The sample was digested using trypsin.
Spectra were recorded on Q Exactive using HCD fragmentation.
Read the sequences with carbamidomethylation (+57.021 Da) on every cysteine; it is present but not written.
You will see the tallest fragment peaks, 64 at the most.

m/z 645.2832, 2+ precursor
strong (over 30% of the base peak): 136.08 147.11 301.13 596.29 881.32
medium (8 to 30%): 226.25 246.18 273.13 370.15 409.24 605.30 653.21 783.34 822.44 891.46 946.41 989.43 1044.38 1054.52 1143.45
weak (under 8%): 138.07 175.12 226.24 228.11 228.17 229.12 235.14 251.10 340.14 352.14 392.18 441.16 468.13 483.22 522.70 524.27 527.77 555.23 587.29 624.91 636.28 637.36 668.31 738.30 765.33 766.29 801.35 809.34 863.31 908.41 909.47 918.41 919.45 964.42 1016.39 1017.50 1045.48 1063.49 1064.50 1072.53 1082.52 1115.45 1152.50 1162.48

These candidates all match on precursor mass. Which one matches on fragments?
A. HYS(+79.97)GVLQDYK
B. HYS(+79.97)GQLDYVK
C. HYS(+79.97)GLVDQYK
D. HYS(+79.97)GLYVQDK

B, HYS(+79.97)GQLDYVK.

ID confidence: 99%
Peak identities:
ion	m/z
immonium Y	136.08
y1	147.11
y2-H2O	228.17
internal-LD	229.12
y2	246.18
a2	273.13
b2	301.13
b3-H3PO4	370.15
b7-H3PO4++	392.18
y3	409.24
b7++	441.16
b3	468.13
b8++	522.70
y4	524.27
y9-H3PO4++	527.77
b5-H3PO4	555.23
parent-H3PO4++	596.29
parent-H2O++	636.28
y5	637.36
b5	653.21
b6-H3PO4	668.31
a6	738.30
b6	766.29
b7-H3PO4	783.34
y7	822.44
b7-H2O	863.31
b7	881.32
y8-H3PO4	891.46
b8-H3PO4	946.41
y8	989.43
a8	1016.39
b8	1044.38
b9-H3PO4	1045.48
y9-H3PO4	1054.52
a9	1115.45
b9	1143.45
y9	1152.50